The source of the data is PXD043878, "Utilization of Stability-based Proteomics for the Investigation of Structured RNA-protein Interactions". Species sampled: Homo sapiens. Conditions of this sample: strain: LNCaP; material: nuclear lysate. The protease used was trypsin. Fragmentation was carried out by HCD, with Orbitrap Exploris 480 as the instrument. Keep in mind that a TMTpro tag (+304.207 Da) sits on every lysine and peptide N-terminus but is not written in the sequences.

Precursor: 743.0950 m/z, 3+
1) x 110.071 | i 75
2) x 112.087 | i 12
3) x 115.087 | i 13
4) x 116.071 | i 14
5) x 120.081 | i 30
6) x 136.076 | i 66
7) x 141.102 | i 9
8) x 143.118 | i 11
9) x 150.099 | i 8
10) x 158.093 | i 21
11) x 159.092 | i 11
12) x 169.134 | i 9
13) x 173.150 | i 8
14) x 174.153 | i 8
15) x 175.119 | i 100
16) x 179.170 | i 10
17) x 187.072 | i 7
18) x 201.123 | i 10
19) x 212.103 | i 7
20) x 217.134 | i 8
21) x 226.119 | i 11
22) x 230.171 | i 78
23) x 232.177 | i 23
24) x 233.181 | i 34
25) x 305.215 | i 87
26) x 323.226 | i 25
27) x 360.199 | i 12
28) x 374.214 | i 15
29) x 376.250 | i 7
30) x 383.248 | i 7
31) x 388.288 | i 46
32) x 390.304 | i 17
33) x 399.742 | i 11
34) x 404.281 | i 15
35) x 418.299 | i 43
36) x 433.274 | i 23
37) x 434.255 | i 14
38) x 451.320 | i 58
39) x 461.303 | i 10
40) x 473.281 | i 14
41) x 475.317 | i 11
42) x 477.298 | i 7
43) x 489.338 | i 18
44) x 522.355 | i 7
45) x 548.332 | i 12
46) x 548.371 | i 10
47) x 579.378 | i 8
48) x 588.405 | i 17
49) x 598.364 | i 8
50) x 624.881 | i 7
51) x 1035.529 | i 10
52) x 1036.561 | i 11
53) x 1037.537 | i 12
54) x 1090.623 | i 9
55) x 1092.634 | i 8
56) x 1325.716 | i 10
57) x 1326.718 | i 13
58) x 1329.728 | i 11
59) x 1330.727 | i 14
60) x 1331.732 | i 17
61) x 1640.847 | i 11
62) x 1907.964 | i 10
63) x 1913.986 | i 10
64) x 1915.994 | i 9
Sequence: IAVYDDNNKLIGQR
How sure: probable, 90%
Modifications: only the fixed ones
Chemical formula: C86[13C]14H165N23[15N]4O29
Theoretical neutral mass: 2226.2618 Da
Bond coverage: 6 of 13
Neutral mass: 2226.263 Da
Stretches of unproven order: Y4-L10, G12-Q13
Labelled peaks: 112.09 Imm-R-NH3, 136.08 Imm-Y, 158.09 y1-NH3, 175.12 y1, 305.22 whole tag, 360.20 y3, 390.30 a1, 418.30 b1, 473.28 y4, 489.34 b2, 588.41 b3